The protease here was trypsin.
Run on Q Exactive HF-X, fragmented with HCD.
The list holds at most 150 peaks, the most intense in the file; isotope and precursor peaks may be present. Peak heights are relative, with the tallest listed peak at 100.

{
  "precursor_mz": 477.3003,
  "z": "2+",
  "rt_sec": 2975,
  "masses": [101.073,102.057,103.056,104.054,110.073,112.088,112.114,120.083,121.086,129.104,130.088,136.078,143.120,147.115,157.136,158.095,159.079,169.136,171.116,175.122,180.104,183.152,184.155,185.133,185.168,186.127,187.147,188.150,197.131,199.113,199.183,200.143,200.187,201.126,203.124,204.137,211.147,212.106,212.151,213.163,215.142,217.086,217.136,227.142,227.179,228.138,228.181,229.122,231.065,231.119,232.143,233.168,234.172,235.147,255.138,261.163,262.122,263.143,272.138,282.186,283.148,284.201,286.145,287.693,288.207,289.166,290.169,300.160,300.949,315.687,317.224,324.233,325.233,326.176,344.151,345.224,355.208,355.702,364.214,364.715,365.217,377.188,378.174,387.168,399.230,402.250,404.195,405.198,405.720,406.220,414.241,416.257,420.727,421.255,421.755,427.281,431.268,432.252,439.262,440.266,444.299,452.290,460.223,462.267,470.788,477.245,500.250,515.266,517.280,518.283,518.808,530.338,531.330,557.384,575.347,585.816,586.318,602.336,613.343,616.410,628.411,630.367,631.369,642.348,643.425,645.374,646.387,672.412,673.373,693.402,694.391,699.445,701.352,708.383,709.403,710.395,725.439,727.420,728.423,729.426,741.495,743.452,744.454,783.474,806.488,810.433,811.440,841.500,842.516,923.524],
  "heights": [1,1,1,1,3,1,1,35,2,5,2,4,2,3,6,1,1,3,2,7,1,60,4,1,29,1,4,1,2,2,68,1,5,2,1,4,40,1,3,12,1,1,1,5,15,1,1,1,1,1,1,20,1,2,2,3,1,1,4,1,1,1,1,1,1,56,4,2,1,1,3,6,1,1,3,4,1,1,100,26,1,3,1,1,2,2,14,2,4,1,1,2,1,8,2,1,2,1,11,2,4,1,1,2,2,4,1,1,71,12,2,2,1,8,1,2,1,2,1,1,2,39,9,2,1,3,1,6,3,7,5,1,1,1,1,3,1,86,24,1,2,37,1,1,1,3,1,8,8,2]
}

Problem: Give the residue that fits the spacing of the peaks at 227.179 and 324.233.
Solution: The gap comes to 97.054. The residue that fits is proline (P), residue mass 97.053.

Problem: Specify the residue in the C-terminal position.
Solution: Arginine (R).

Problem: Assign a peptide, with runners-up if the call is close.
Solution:
1. LIPLIDNR (prob. 0.99)

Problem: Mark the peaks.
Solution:
| m/z | ion |
|---|---|
| 175.122 | y1 +R |
| 289.166 | y2 +N |
| 404.195 | y3 +D |
| 517.280 | y4 +I |
| 630.367 | y5 +L |
| 315.687 | y5^2+ |
| 727.420 | y6 +P |
| 364.214 | y6^2+ |
| 227.179 | b2 +LI |
| 324.233 | b3 +P |
| 158.095 | y1-NH3 |
| 272.138 | y2-NH3 |
| 387.168 | y3-NH3 |
| 500.250 | y4-NH3 |
| 613.343 | y5-NH3 |
| 709.403 | y6-H2O |
| 710.395 | y6-NH3 |
| 355.208 | y6-H2O^2+ |
| 355.702 | y6-NH3^2+ |
| 199.183 | a2 |
| 183.152 | internal IP-CO |
| 201.126 | internal ID-CO |
| 211.147 | internal IP |
| 229.122 | internal ID |
| 439.262 | internal PLID |
| 112.088 | R-NH3 immonium |
| 184.155 | internal IP-CO 13C |
| 200.187 | a2 13C |
| 212.151 | internal IP 13C |
| 228.181 | b2 13C |
| 290.169 | y2 13C |
| 325.233 | b3 13C |
| 364.715 | y6^2+ 13C |
| 365.217 | y6^2+ 13C2 |
| 405.198 | y3 13C |
| 440.266 | internal PLID 13C |
| 518.283 | y4 13C |
| 631.369 | y5 13C |
| 728.423 | y6 13C |
| 729.426 | y6 13C2 |